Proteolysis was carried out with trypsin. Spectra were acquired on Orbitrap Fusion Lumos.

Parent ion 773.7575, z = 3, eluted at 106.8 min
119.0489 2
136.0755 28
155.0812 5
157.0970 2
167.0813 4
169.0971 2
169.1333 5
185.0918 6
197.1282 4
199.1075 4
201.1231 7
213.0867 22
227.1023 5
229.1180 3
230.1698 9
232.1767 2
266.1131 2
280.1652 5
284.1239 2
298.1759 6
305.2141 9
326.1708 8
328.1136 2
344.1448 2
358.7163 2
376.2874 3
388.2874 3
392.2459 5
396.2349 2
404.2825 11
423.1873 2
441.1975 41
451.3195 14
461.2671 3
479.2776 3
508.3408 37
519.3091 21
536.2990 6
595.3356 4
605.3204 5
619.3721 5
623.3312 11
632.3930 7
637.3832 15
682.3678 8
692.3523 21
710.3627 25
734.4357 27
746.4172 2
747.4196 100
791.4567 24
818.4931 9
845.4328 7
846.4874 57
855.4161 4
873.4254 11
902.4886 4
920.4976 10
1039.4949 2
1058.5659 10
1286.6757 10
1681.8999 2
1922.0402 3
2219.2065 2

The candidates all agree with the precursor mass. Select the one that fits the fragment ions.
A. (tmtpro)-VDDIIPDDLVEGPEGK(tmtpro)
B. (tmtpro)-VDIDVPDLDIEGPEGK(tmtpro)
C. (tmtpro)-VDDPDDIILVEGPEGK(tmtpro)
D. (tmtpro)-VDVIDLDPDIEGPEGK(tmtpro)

B
The counts of b and y ions that match are 10 for A, 14 for B, 9 for C and 12 for D.

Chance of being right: 99%
Ions assigned: 451.3195 = y1, 508.3408 = y2, 637.3832 = y3, 734.4357 = y4, 791.4567 = y5, 396.2349 = y5 2+, 920.4976 = y6, 404.2825 = b1, 519.3091 = b2, 632.3930 = b3, 747.4196 = b4, 846.4874 = b5, 1058.5659 = b7, 1286.6757 = b9, 619.3721 = y3-H2O, 358.7163 = y4-H2O 2+, 902.4886 = y6-H2O, 376.2874 = a1, 818.4931 = a5, 155.0812 = internal GP, 169.1333 = internal VP-CO, 185.0918 = internal PD-CO, 197.1282 = internal VP, 199.1075 = internal PE-CO, 201.1231 = internal DI-CO, 213.0867 = internal PD, 227.1023 = internal PE, 229.1180 = internal DI, 266.1131 = internal EGP-H2O, 284.1239 = internal EGP, 326.1708 = internal PDL, 344.1448 = internal DID, 441.1975 = internal PDLD, 305.2141 = whole tag